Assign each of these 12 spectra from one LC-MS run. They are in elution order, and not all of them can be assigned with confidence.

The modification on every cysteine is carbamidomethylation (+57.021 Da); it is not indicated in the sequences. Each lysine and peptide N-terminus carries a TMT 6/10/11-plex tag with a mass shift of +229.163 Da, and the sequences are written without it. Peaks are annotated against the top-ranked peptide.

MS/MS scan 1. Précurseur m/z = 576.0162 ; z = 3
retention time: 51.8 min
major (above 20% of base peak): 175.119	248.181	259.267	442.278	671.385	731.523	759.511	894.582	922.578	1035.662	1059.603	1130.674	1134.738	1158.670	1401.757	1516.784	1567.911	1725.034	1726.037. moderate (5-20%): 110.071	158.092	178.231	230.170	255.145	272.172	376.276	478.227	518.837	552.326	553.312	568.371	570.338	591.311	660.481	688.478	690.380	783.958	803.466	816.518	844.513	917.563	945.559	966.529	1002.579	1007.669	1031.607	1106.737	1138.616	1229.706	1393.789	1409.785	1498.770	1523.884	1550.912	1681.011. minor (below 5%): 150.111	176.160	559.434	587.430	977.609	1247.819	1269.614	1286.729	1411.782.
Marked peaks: 175.119 -> y1; 478.227 -> y4; 591.311 -> y5; 690.380 -> y6; 803.466 -> y7; 966.529 -> y8; 1138.616 -> y10; 587.430 -> b1; 688.478 -> b2; 759.511 -> b3; 922.578 -> b4; 1035.662 -> b5; 1134.738 -> b6; 1247.819 -> b7; 1550.912 -> b10; 158.092 -> y1-17; 559.434 -> a1; 660.481 -> a2; 731.523 -> a3; 894.582 -> a4; 1007.669 -> a5; 1106.737 -> a6; 1725.034 -> parent; 230.170 -> intact tag; 1726.037 -> parent 13C
Assignment: KTAYLVITSDR with an M+1 precursor, 99%
Intensity explained: 40%
Bond coverage: 8 of 10
Protein: ATP synthase gamma chain (atpG, P37810)

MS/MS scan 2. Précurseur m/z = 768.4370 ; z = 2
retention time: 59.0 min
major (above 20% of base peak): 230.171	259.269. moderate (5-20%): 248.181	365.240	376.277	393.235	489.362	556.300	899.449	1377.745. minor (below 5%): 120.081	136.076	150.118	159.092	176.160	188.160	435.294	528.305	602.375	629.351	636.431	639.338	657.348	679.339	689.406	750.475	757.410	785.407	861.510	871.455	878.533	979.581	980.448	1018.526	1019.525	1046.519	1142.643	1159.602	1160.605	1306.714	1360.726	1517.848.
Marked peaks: 376.277 -> y1; 489.362 -> y2; 636.431 -> y3; 750.475 -> y4; 878.533 -> y5; 979.581 -> y6; 1142.643 -> y7; 393.235 -> b1; 556.300 -> b2; 657.348 -> b3; 785.407 -> b4; 899.449 -> b5; 1046.519 -> b6; 1159.602 -> b7; 861.510 -> y5-17; 639.338 -> b3-18; 365.240 -> a1; 528.305 -> a2; 629.351 -> a3; 757.410 -> a4; 871.455 -> a5; 1018.526 -> a6; 120.081 -> Imm-F; 136.076 -> Imm-Y; 230.171 -> intact tag; 1019.525 -> a6 13C; 1160.605 -> b7 13C
Assignment: YYTQNFIK with an M+1 precursor, 99%
Intensity explained: 46%
Bond coverage: 7 of 7
Protein: Uncharacterized membrane protein YlbC (ylbC, O34586)

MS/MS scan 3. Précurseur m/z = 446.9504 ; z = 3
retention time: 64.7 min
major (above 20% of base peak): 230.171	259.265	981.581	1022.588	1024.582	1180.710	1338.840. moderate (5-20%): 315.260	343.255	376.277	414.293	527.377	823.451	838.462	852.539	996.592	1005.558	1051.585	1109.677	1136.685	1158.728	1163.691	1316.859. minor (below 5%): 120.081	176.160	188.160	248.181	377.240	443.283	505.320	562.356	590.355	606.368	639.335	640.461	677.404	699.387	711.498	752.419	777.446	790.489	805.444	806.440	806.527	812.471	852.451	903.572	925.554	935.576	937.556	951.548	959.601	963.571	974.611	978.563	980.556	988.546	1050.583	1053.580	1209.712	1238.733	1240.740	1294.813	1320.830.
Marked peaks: 376.277 -> y1; 699.387 -> y4; 812.471 -> y5; 925.554 -> y6; 996.592 -> y7; 343.255 -> b1; 414.293 -> b2; 527.377 -> b3; 640.461 -> b4; 711.498 -> b5; 963.571 -> b7; 315.260 -> a1; 935.576 -> a7; 1338.840 -> parent; 230.171 -> intact tag
Assignment: IALIATEK with a sodium ion in place of a proton (+21.982 Da) (unlocalised), 40%

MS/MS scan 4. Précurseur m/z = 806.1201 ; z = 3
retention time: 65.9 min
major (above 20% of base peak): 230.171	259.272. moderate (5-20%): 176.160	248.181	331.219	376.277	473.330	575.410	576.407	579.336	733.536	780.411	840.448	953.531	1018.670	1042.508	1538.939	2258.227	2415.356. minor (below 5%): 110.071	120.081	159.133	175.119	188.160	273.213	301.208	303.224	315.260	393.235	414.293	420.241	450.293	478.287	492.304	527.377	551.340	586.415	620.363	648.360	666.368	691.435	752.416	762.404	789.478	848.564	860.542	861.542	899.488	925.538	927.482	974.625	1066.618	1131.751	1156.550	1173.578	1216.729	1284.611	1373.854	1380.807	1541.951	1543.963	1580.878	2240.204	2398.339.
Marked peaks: 376.277 -> y1; 733.536 -> y2; 848.564 -> y3; 1018.670 -> y5; 1131.751 -> y6; 1373.854 -> y8; 331.219 -> b1; 478.287 -> b2; 579.336 -> b3; 666.368 -> b4; 780.411 -> b5; 927.482 -> b6; 1042.508 -> b7; 1156.550 -> b8; 1284.611 -> b9; 648.360 -> b4-18; 762.404 -> b5-18; 303.224 -> a1; 450.293 -> a2; 551.340 -> a3; 752.416 -> a5; 899.488 -> a6; 2415.356 -> parent; 120.081 -> Imm-F; 230.171 -> intact tag
Assignment: TFTSNFDNQIGLDKK with an M+1 precursor, 99%
Intensity explained: 40%
Bond coverage: 13 of 14
Protein: Uncharacterized metallophosphoesterase-like protein YydB (yydB, Q45600)

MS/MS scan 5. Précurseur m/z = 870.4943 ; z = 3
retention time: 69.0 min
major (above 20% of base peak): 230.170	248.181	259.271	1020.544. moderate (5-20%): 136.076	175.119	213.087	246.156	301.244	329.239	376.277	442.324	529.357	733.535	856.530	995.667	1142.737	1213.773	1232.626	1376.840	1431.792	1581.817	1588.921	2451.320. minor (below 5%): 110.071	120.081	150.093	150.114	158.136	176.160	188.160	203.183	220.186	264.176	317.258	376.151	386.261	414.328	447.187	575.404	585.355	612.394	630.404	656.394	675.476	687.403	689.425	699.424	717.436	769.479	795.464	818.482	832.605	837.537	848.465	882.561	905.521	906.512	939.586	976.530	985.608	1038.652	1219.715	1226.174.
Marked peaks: 376.277 -> y1; 733.535 -> y2; 832.605 -> y3; 995.667 -> y4; 1142.737 -> y5; 1213.773 -> y6; 1376.840 -> y7; 1588.921 -> y9; 329.239 -> b1; 442.324 -> b2; 529.357 -> b3; 630.404 -> b4; 717.436 -> b5; 818.482 -> b6; 905.521 -> b7; 1020.544 -> b8; 1232.626 -> b10; 612.394 -> b4-18; 699.424 -> b5-18; 301.244 -> a1; 414.328 -> a2; 376.151 -> internal PDY; 447.187 -> internal PDYA; 120.081 -> Imm-F; 136.076 -> Imm-Y; 230.170 -> intact tag
Assignment: VISTSTSDPDYAFYVKK with an M+1 precursor, 99%
Intensity explained: 45%
Bond coverage: 15 of 16
Protein: Anti-sigma-G factor Gin (csfB, P37534)

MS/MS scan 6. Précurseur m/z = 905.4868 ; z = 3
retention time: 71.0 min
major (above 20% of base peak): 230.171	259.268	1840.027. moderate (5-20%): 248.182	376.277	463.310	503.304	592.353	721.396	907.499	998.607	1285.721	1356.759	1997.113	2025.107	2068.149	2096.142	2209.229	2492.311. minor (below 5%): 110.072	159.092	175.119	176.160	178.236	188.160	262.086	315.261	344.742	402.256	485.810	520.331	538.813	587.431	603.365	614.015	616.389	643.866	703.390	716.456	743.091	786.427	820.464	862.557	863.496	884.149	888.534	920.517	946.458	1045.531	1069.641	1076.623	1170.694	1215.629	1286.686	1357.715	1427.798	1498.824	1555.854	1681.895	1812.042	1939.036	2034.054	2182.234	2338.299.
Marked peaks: 175.119 -> y1; 786.427 -> y6; 946.458 -> y7; 1045.531 -> y8; 1215.629 -> y10; 1286.686 -> y11; 1357.715 -> y12; 587.431 -> b1; 998.607 -> b5; 1069.641 -> b6; 1170.694 -> b7; 1285.721 -> b8; 1356.759 -> b9; 1427.798 -> b10; 1498.824 -> b11; 1555.854 -> b12; 2025.107 -> b16; 159.092 -> Imm-W; 230.171 -> intact tag
Assignment: KEPGQATDAAAGIVCPWLSQR with an M+1 precursor, 99%
Intensity explained: 24%
Bond coverage: 14 of 20
Protein: Uncharacterized oxidoreductase YurR (yurR, O32159)

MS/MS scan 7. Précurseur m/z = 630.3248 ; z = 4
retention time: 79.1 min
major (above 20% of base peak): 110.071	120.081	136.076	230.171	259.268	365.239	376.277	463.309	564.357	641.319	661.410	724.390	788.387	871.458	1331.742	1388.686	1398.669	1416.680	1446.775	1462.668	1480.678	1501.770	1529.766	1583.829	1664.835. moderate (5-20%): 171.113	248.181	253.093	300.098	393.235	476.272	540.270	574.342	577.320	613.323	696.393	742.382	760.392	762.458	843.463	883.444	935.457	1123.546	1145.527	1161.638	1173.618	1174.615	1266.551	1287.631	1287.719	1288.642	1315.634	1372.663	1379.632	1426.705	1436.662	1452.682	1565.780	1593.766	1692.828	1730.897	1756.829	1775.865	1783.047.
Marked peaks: 376.277 -> y1; 463.309 -> y2; 564.357 -> y3; 661.410 -> y4; 762.458 -> y5; 1446.775 -> y11; 1583.829 -> y12; 1730.897 -> y13; 393.235 -> b1; 540.270 -> b2; 641.319 -> b3; 788.387 -> b4; 935.457 -> b5; 1266.551 -> b8; 1379.632 -> b9; 1480.678 -> b10; 1593.766 -> b11; 1756.829 -> b12; 476.272 -> b2-64; 577.320 -> b3-64; 724.390 -> b4-64; 871.458 -> b5-64; 1145.527 -> b7-64; 1315.634 -> b9-64; 1416.680 -> b10-64; 1462.668 -> b10-18; 1529.766 -> b11-64; 1692.828 -> b12-64; 365.239 -> a1; 613.323 -> a3; 760.392 -> a4; 1452.682 -> a10; 171.113 -> internal GL; 110.071 -> Imm-H; 120.081 -> Imm-F; 136.076 -> Imm-Y; 230.171 -> intact tag
Assignment: YM(ox)TFFHDGLTIYTPTSK with a sodium ion in place of a proton (+21.982 Da); the site is not settled, 90%
Protein: General stress protein 26 (ydaG, P80238)

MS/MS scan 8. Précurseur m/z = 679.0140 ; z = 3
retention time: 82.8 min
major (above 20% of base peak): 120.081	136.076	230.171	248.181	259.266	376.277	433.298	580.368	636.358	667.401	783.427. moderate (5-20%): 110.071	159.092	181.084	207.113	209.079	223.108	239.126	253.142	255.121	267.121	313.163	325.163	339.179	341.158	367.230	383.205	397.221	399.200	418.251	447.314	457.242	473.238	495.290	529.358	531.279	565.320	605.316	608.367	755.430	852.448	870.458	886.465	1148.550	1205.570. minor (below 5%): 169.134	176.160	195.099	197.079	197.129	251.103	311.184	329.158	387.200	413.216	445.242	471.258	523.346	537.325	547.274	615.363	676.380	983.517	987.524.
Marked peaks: 376.277 -> y1; 433.298 -> y2; 580.368 -> y3; 667.401 -> y4; 418.251 -> b2; 565.320 -> b3; 636.358 -> b4; 783.427 -> b5; 870.458 -> b6; 1148.550 -> b8; 1205.570 -> b9; 852.448 -> b6-18; 537.325 -> a3; 755.430 -> a5; 223.108 -> internal SY-28; 251.103 -> internal SY; 120.081 -> Imm-F; 136.076 -> Imm-Y; 230.171 -> intact tag
Assignment: STFAFSYDGYSFGK, 99%
Intensity explained: 48%
Bond coverage: 11 of 13

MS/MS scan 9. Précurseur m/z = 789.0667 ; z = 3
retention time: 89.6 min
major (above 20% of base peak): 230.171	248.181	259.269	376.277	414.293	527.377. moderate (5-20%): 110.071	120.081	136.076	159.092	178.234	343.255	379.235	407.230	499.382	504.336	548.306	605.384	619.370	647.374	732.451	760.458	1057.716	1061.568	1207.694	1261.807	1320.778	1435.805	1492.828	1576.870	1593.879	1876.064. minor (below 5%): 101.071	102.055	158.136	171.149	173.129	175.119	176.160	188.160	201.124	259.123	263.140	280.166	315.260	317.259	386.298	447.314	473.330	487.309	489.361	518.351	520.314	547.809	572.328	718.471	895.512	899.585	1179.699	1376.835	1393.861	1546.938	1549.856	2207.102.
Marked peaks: 376.277 -> y1; 504.336 -> y2; 619.370 -> y3; 732.451 -> y4; 895.512 -> y5; 548.306 -> b3; 647.374 -> b4; 760.458 -> b5; 1061.568 -> b7; 487.309 -> y2-17; 520.314 -> a3; 101.071 -> Imm-Q; 120.081 -> Imm-F; 136.076 -> Imm-Y; 159.092 -> Imm-W; 230.171 -> intact tag
Assignment: GFNVLWDCM(ox)TYLDQK with an M+1 precursor, 99%
Intensity explained: 30%
Bond coverage: 9 of 14
Protein: Uncharacterized protein YmaE (ymaE, O31787)

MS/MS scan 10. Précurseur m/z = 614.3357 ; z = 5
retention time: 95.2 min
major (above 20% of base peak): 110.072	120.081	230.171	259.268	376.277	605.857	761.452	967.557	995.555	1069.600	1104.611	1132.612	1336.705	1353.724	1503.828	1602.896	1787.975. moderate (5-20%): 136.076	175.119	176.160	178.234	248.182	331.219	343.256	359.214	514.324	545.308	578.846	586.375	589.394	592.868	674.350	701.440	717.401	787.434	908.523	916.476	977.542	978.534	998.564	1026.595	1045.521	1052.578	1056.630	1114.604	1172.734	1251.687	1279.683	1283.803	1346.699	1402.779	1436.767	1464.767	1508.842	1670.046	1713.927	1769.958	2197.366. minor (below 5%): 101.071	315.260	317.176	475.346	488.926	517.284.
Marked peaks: 175.119 -> y1; 545.308 -> y4; 674.350 -> y5; 787.434 -> y6; 916.476 -> y7; 1045.521 -> y8; 1402.779 -> y9; 1503.828 -> y10; 1602.896 -> y11; 1787.975 -> y13; 343.256 -> b1; 761.452 -> b4; 908.523 -> b5; 995.555 -> b6; 1132.612 -> b7; 1279.683 -> b8; 1336.705 -> b9; 1464.767 -> b10; 488.926 -> b10^3+; 1713.927 -> y12-17; 1769.958 -> y13-18; 977.542 -> b6-18; 978.534 -> b6-17; 1114.604 -> b7-18; 315.260 -> a1; 967.557 -> a6; 1251.687 -> a8; 1436.767 -> a10; 717.401 -> internal TKEE; 101.071 -> Imm-Q; 110.072 -> Imm-H; 120.081 -> Imm-F; 230.171 -> intact tag
Assignment: LRFDFSHFGQVTKEELEQIER with an M+1 precursor, 99%
Intensity explained: 55%
Bond coverage: 16 of 20
Protein: Alanine--tRNA ligase (alaS, O34526)

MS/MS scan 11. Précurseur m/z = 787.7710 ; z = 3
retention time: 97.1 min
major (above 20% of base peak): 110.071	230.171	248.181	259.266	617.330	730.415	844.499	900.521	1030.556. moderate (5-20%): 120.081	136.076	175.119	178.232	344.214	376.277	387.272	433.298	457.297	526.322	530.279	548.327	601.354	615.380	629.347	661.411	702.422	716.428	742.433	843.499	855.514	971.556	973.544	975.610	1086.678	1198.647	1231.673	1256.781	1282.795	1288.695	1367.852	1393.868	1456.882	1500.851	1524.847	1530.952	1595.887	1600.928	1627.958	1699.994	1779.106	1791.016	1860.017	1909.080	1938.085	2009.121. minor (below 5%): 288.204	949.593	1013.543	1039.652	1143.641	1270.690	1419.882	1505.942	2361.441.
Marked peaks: 175.119 -> y1; 288.204 -> y2; 387.272 -> y3; 615.380 -> y5; 716.428 -> y6; 844.499 -> y7; 1030.556 -> y9; 1143.641 -> y10; 344.214 -> b1; 457.297 -> b2; 617.330 -> b3; 730.415 -> b4; 843.499 -> b5; 900.521 -> b6; 971.556 -> b7; 1198.647 -> b10-18; 702.422 -> a4; 230.171 -> intact tag
Assignment: NICLLGATGSIGEQTLDVLR with an M+2 precursor, 99%
Intensity explained: 38%
Bond coverage: 15 of 19
Protein: 1-deoxy-D-xylulose 5-phosphate reductoisomerase (dxr, O31753)

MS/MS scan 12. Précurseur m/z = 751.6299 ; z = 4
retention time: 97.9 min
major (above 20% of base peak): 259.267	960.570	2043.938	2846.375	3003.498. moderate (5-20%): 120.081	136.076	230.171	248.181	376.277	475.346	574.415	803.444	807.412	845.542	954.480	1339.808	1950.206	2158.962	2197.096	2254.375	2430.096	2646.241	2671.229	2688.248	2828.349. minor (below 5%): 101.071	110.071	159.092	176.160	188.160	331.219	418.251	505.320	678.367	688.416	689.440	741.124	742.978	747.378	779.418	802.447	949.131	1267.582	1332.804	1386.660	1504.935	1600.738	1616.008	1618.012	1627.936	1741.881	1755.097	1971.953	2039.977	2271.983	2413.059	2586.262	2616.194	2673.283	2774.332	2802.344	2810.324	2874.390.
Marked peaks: -
Assignment: no confident match

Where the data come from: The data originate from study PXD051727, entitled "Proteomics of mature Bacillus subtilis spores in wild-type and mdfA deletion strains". Sample species: Bacillus subtilis PY79. Recorded for this sample: strain: PY79; material: mature spores; extract: high pH reversed-phase peptide fraction; fraction: 6. The enzyme used for digestion was trypsin. The instrument was Orbitrap Fusion.